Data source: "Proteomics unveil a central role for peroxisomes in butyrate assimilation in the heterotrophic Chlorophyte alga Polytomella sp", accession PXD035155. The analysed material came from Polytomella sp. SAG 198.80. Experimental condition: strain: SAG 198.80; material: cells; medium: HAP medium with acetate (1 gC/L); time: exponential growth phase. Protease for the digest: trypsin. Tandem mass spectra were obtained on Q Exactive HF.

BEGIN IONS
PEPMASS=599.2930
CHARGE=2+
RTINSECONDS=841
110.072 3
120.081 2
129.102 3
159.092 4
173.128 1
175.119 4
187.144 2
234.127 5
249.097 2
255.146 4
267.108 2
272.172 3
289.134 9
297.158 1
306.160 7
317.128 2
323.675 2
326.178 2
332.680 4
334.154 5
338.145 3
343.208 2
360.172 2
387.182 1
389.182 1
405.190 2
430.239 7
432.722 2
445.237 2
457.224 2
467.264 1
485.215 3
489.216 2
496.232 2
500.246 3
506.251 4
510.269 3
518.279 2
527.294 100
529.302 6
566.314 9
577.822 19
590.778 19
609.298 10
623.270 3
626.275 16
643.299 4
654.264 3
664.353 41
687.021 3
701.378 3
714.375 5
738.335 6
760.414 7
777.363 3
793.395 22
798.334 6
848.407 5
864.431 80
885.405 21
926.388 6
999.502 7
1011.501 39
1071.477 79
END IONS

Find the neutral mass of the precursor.
(m/z − 1.00728) × 2 = 1196.571 Da.

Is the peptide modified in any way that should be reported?
No modifications to list.

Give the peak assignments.
527.294 y5+, 864.431 y8+, 664.353 y6+, 1011.501 y9+, 793.395 y7+, 590.778 precursor-NH3++, 430.239 y4+, 306.160 a2+, 334.154 b2+, 332.680 y6++, 159.092 imm(W), 255.146 y2-NH3+, 175.119 y1+, 506.251 y9++, 510.269 y5-NH3+, 338.145 int(AEH), 272.172 y2+, 110.072 imm(H), 485.215 int(FAEH), 405.190 b3+, 432.722 y8++, 267.108 int(EH), 343.208 y3+, 120.081 imm(F), 326.178 y3-NH3+, 323.675 y6-H2O++, 249.097 int(EH-H2O), 387.182 b3-H2O+

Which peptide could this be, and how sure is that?
WFAEHPSAPR
Confidence: near certain